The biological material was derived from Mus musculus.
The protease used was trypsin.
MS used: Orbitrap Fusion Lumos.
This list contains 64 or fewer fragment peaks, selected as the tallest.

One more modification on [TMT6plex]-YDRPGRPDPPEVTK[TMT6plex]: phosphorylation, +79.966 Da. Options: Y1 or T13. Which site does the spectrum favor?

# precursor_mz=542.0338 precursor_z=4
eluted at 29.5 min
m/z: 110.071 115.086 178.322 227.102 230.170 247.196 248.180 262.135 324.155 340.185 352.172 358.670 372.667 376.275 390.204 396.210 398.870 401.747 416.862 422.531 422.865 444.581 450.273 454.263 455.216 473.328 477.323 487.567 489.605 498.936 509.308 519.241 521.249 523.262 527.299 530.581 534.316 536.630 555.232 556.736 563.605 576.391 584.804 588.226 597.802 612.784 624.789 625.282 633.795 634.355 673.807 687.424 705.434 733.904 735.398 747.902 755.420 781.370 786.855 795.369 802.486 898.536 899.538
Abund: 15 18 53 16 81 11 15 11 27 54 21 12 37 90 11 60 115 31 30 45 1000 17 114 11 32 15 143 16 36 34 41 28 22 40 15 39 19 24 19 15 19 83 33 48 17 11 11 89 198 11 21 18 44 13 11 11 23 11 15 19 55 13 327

The ion evidence from b8³⁺ at 422.865, b8²⁺ at 633.795 and y6 at 899.538 matches a modified Y1 and not a modification on T13. The peptide is [TMT6plex]-Y[Phospho]DRPGRPDPPEVTK[TMT6plex]; the site is Y1.

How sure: 0.99
What each peak is:
| m/z | ion |
|---|---|
| 227.102 | int PE |
| 230.170 | tag ion |
| 324.155 | int PPE |
| 352.172 | b6³⁺ |
| 372.667 | b3²⁺ |
| 376.275 | y1 |
| 401.747 | y5²⁺ |
| 422.865 | b8³⁺ |
| 450.273 | y6²⁺ |
| 455.216 | b9³⁺ |
| 477.323 | y2 |
| 487.567 | b10³⁺ |
| 519.241 | b6-NH3²⁺ |
| 523.262 | int PGRPD |
| 530.581 | b11³⁺ |
| 563.605 | b12³⁺ |
| 576.391 | y3 |
| 588.226 | b2 |
| 624.789 | b8-H2O²⁺ |
| 625.282 | b8-NH3²⁺ |
| 633.795 | b8²⁺ |
| 673.807 | b9-NH3²⁺ |
| 687.424 | y4-H2O |
| 705.434 | y4 |
| 786.855 | b11-NH3²⁺ |
| 795.369 | b11²⁺ |
| 802.486 | y5 |
| 899.538 | y6 |